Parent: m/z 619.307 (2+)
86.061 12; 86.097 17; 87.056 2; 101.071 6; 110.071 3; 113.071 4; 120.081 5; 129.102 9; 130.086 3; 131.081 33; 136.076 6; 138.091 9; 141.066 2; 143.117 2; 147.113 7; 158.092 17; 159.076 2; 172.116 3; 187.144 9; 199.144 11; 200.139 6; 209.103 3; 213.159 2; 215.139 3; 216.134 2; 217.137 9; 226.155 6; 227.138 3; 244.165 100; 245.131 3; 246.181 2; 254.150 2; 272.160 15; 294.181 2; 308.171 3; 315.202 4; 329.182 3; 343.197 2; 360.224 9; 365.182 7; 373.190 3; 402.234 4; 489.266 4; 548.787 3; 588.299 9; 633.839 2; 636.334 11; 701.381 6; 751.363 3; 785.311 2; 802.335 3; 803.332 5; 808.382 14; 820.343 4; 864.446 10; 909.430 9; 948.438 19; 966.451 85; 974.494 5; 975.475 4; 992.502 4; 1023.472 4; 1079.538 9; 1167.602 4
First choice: [+57.0215]-TLGTGDFENVK
Certainty: likely
Measured neutral mass: 1236.599 Da
Labelled peaks:
- a2, 244.165
- y9, 966.451
- a1, 131.081
- y9-18, 948.438
- imm L/I, 86.097
- b2, 272.160
- y7, 808.382
- y5, 636.334
- y3, 360.224
- y8, 909.430
- y1-18, 129.102
- y10, 1079.538
- y1, 147.113
- imm F, 120.081
- y4, 489.266
- y6, 751.363
- b3, 329.182
- y1-17, 130.086
- y3-17, 343.197
- b2-18, 254.150
- imm N, 87.056
- y2, 246.181
- b1, 159.076

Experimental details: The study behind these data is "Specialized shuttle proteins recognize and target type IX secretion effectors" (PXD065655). Organism of origin: Flavobacterium johnsoniae. Conditions of this sample: strain: CJ1827 (streptomycin-resistant derivative of ATCC 17061); material: cell lysate; medium: Casitone Yeast Extract (CYE); extract: anti-GFP co-immunoprecipitation after DSSO cross-linking. For digestion, trypsin was used. MS/MS acquired on Q Exactive Plus. Processing: isotope clusters collapsed and converted to charge 1; other peaks left as measured.